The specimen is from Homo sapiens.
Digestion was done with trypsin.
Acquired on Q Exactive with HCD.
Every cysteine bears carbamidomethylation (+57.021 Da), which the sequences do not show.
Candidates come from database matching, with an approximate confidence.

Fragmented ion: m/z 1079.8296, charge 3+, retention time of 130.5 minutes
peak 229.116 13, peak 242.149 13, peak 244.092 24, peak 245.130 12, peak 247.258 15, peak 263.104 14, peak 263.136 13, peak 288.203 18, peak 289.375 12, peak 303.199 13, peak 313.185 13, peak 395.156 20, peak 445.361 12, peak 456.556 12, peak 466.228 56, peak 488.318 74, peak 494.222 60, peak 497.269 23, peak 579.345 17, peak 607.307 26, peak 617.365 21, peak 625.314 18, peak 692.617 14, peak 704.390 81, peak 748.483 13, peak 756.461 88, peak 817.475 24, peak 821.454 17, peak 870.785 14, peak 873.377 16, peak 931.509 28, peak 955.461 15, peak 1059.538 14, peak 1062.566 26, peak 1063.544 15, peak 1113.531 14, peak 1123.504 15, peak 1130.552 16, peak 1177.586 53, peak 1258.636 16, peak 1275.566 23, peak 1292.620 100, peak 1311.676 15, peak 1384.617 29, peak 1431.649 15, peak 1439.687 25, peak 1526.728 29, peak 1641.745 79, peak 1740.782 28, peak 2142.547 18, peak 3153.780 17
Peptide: EPEGVIESNWNEIVDSFDDMNLSESLLR
ID confidence: confident
Theoretical neutral mass: 3236.4820 Da
Precursor mass error: -4.6 ppm
Cleavages seen: 15 of 27
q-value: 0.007
Protein match: Eukaryotic initiation factor 4A-I (EIF4A1, P60842)
Residues: 18-45
Neutral mass: 3236.467 Da
Termini: one end was not made by the enzyme
Residues the ladder does not order: E1-I6, E7-E12, S25-L26, L27-R28
Peak assignments:
* 1292.620 = y11
* 704.390 = y6
* 1641.745 = y14
* 488.318 = y4
* 494.222 = b5-H2O
* 1177.586 = y10
* 1526.728 = y13
* 1384.617 = b12
* 931.509 = y8
* 1740.782 = y15
* 1062.566 = y9
* 607.307 = b6-H2O
* 1439.687 = y12
* 244.092 = int. NE
* 817.475 = y7
* 1275.566 = y11-NH3
* 617.365 = y5
* 395.156 = b4-H2O
* 288.203 = y2
* 625.314 = b6
* 1123.504 = b10-H2O
* 263.104 = int. FD